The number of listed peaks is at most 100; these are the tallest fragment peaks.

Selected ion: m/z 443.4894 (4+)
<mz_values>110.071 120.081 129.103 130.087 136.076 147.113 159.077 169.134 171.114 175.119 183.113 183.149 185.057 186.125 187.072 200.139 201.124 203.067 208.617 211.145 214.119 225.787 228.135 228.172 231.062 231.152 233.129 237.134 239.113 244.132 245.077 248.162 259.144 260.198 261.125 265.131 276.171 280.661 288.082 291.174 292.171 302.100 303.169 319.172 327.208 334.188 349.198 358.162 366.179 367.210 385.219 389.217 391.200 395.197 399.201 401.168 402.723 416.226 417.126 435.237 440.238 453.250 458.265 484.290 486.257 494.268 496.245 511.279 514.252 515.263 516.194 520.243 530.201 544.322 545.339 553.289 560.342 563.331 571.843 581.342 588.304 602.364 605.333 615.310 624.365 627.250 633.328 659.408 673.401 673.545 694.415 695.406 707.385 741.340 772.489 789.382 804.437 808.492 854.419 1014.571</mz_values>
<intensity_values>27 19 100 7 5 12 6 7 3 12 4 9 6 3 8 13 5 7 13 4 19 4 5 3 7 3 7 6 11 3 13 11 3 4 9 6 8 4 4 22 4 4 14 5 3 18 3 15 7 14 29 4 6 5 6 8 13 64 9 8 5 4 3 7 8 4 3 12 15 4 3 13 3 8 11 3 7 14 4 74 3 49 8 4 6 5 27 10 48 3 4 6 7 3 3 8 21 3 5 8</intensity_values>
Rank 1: IDDGEVKPIPYKPGSR
Estimated confidence: almost certain, 99%
Modifications: none
Precursor mass error: -1.5 ppm
Backbone bonds with an ion: 11 of 15
Stretches of unproven order: D2-G4, E5-V6, G14-S15
Peak assignments: 136.076 [imm. Y], 175.119 [y1], 201.124 [a2], 208.617 [y4++], 319.172 [y3], 399.201 [y4-NH3], 401.168 [b4], 402.723 [y7++], 416.226 [y4], 544.322 [y5], 553.289 [y15+++], 563.331 [y10-NH3++], 571.843 [y10++], 707.385 [y6], 804.437 [y7], 854.419 [b8], 1014.571 [y9]

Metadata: Cleavage enzyme: trypsin. The fragmentation method was HCD.